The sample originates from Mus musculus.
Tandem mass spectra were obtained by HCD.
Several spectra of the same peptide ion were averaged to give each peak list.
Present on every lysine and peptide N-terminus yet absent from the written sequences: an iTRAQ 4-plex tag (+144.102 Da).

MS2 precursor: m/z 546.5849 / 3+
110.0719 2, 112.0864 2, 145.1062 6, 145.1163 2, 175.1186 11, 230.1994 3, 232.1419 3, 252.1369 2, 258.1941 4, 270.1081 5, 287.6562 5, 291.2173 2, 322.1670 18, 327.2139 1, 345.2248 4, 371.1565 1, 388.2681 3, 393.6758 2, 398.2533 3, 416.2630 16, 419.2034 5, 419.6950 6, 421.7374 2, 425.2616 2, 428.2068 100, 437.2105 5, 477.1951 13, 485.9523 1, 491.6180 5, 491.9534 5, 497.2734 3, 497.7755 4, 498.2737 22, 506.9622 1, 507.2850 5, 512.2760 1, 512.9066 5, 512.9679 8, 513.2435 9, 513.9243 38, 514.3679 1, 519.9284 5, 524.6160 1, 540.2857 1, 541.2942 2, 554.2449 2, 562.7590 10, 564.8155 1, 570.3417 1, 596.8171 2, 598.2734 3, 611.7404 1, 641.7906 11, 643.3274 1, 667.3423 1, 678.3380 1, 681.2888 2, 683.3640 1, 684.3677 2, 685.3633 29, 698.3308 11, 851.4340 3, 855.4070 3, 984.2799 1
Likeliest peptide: ISAPGDPDS(ph)AGRDR (firm)
Mods: phosphorylation on S9; Calculated mass: 1636.7328 Da; Bonds covered: 9 of 13; Order taken from the database: P4-G5, P7-D8, G11-D13
Labelled peaks: 112.0864 [immonium R-NH3], 145.1062 [intact tag], 175.1186 [y1+], 230.1994 [a1+], 252.1369 [y4++], 258.1941 [b1+], 270.1081 [int PGD], 287.6562 [y5++], 322.1670 [y6-H3PO4++], 327.2139 [b2-H2O+], 345.2248 [b2+], 371.1565 [y6++], 388.2681 [a3+], 398.2533 [b3-H2O+], 416.2630 [b3+], 428.2068 [y8-H3PO4++], 477.1951 [y8++], 513.9243 [p-H3PO4+++], 562.7590 [y11-H3PO4++], 570.3417 [b5+], 598.2734 [y12-H3PO4++], 611.7404 [y11++], 641.7906 [y13-H3PO4++], 643.3274 [y6-H3PO4+], 685.3633 [b6+], 855.4070 [y8-H3PO4+]